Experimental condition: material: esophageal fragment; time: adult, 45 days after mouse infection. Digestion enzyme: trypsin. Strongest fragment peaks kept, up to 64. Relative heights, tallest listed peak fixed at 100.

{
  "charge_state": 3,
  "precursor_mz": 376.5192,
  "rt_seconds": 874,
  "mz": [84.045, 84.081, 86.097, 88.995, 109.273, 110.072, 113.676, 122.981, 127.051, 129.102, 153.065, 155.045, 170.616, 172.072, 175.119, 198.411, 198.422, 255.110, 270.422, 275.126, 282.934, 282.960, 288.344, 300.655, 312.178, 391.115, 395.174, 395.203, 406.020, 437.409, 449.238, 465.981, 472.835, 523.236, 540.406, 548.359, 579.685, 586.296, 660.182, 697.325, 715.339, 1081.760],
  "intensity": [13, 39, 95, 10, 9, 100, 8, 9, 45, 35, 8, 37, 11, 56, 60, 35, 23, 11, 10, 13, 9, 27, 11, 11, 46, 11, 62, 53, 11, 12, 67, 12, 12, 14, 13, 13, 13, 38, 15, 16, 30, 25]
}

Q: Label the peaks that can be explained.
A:
ion	m/z
Imm-E-H2O	84.05
Imm-L/I	86.10
Imm-H	110.07
b2-NH3	155.05
b2	172.07
y1	175.12
internal-HH	275.13
y2	312.18
b5-H2O	395.20
y3	449.24
y4	586.30
y5-H2O	697.33
y5	715.34

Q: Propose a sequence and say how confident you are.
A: GNAGLEHHHR, almost certain

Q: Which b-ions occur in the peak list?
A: b2.

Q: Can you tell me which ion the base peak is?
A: Peak m/z 110.072 -> Imm-H: the immonium ion of histidine.

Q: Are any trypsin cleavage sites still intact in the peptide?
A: No missed cleavages.

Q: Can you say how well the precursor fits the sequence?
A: The computed m/z is 376.5200; the error is therefore -2.0 ppm.